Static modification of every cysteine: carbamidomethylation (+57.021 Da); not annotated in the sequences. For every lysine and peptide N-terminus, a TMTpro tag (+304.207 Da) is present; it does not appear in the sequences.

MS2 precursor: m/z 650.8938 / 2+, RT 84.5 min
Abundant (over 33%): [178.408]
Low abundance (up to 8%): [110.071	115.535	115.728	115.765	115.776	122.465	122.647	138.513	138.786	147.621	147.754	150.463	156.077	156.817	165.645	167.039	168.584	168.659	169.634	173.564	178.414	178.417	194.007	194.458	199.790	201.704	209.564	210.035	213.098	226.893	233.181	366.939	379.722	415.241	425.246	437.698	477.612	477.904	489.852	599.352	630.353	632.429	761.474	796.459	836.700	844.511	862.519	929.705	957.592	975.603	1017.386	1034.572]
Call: TLLETLLGH
Chance of being right: 99%
Molecular formula: C53[13C]7H102N12[15N]2O17
Share of listed intensity explained: 18%
Cleavages seen: 6 of 8
Source protein: Protocadherin-1 (PCDH1, Q08174)
Residues: 820-828
Observed mass: 1299.773 Da
Specificity: one end was not made by the enzyme
Order taken from the database: T1-L3
Assigned peaks: 110.071 imm. H | 156.077 y1 | 213.098 y2 | 632.429 b3 | 761.474 b4 | 844.511 b5-H2O | 862.519 b5 | 957.592 b6-H2O | 975.603 b6

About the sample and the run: Sample species: Homo sapiens. Sample conditions: strain: HCT116; material: cell lysate; extract: soluble fraction after 48-58 °C heat gradient; multiplexed treatments: water control, O-acetyl-ADP-ribose, ADP-ribose, nicotinamide, NAD, AMP (1 mM each). Proteins were digested with trypsin. Instrument: Orbitrap Fusion Lumos; fragmentation: HCD.